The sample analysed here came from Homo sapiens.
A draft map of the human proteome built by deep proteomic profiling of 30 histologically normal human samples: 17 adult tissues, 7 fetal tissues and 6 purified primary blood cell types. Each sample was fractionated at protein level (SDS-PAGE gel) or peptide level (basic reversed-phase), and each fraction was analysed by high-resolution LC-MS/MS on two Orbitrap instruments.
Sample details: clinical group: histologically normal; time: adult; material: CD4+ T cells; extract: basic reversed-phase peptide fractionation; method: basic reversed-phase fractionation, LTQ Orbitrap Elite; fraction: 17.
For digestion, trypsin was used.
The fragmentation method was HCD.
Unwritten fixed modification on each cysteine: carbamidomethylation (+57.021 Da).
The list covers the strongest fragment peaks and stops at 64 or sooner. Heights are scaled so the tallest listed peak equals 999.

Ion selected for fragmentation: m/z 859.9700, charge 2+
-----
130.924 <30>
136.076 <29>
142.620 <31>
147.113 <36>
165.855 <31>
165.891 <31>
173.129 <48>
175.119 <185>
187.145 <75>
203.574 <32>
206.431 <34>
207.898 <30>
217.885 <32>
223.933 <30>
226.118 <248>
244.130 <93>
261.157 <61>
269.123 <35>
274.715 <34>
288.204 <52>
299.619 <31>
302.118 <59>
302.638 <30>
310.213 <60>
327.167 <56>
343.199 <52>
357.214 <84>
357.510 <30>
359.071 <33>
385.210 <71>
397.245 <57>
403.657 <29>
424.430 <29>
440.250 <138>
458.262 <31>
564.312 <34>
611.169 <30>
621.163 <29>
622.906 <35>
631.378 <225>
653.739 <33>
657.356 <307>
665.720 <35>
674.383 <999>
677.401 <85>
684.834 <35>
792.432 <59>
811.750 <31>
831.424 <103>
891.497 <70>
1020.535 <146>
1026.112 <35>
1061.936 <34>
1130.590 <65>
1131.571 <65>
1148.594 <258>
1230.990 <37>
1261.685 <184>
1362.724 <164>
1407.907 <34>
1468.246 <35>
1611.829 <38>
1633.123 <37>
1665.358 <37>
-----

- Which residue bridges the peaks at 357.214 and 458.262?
  Taking the difference yields 101.048, in agreement with threonine (T), residue mass 101.048.

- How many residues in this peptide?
  A total of 14 residues.

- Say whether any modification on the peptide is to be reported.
  Yes, the peptide carries carbamylation on the N-terminus.

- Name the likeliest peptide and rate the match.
  (+43.01)-SLLTIQEVDEFLLR - 99%

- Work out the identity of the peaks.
  175.119: y1, 226.118: b2-H2O, 244.130: b2, 288.204: y2, 343.199: int TIQ, 357.214: b3, 440.250: b4-H2O, 458.262: b4, 677.401: y5, 792.432: y6, 891.497: y7, 1020.535: y8, 1130.590: y9-H2O, 1131.571: y9-NH3, 1148.594: y9, 1261.685: y10, 1362.724: y11

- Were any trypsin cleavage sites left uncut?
  None present.

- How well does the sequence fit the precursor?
  Theoretical m/z 859.9698; mass error +0.2 ppm.

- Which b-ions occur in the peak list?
  b2, b3 and b4.

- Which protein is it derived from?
  DNA ligase 3 (LIG3, P49916), residues 370 to 383.